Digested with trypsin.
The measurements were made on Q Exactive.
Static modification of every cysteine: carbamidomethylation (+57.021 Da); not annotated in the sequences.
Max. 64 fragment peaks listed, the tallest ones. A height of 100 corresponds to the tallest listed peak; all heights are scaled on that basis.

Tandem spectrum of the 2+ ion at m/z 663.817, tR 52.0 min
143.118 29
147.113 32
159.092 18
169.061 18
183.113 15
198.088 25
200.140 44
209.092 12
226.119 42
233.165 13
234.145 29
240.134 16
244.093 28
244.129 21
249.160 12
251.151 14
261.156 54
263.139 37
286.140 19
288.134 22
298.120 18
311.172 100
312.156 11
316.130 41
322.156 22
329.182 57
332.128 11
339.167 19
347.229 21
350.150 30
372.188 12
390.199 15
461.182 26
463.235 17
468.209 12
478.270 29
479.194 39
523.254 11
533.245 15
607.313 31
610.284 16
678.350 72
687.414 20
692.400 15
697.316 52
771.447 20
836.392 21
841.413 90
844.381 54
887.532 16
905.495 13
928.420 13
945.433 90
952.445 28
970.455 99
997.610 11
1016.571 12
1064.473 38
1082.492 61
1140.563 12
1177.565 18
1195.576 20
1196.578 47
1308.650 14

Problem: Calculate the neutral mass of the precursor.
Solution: 1325.619 Da, the result of (m/z minus 1.00728) times 2.

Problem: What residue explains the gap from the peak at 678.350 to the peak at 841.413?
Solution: The residue matching the gap of 163.063 is tyrosine (Y), residue mass 163.063.

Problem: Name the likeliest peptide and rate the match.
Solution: EGGIEYAEMLSK
Match probability: 0.99

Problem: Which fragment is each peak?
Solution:
* 147.113 = y1
* 234.145 = y2
* 347.229 = y3
* 478.270 = y4
* 607.313 = y5
* 678.350 = y6
* 841.413 = y7
* 970.455 = y8
* 1140.563 = y10
* 244.093 = b3
* 952.445 = y8-H2O
* 169.061 = b2-H2O
* 339.167 = b4-H2O
* 468.209 = b5-H2O
* 332.128 = int(AEM)
Likely also present: AKEWYILHTFSGYENK (3+, m/z 662.67): b2 200.140, y2 261.156, b3 329.182, y3 390.199, y5 610.284, y6 697.316, y7 844.381, y8 945.433, y9 1082.492, y10 1195.576